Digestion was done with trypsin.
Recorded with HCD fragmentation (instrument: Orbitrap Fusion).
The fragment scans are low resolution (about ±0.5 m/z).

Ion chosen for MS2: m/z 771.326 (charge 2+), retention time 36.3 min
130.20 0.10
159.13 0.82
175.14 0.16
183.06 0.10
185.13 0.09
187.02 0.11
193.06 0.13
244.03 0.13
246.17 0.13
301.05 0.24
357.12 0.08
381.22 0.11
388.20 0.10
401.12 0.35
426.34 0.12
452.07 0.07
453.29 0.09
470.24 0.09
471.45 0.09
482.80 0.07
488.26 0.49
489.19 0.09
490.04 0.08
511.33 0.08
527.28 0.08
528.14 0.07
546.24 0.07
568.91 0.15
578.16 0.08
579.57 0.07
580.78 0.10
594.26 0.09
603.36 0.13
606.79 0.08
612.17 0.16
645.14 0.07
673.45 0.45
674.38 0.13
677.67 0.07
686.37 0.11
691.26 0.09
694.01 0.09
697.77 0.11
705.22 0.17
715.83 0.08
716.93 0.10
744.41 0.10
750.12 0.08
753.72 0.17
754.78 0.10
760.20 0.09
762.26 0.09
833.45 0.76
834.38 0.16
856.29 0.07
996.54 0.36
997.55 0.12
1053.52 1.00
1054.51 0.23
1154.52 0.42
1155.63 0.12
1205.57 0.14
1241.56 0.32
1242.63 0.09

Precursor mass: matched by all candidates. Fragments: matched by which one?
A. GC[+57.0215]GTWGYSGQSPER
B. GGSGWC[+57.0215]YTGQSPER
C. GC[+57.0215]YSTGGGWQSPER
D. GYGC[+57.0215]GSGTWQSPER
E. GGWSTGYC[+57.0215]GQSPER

E; GGWSTGYC[+57.0215]GQSPER.

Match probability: 99%
Peak assignments:
imm W 159.13
y1 175.14
b3 301.05
b4 388.20
y3 401.12
y4-H2O 470.24
y4 488.26
y9^2+ 527.28
b6 546.24
y6 673.45
y6 M+1 674.38
b7-H2O 691.26
p-H2O^2+ 762.26
y7 833.45
y7 M+1 834.38
y8 996.54
y8 M+1 997.55
y9 1053.52
y10 1154.52
y10 M+1 1155.63
y11 1241.56
y11 M+1 1242.63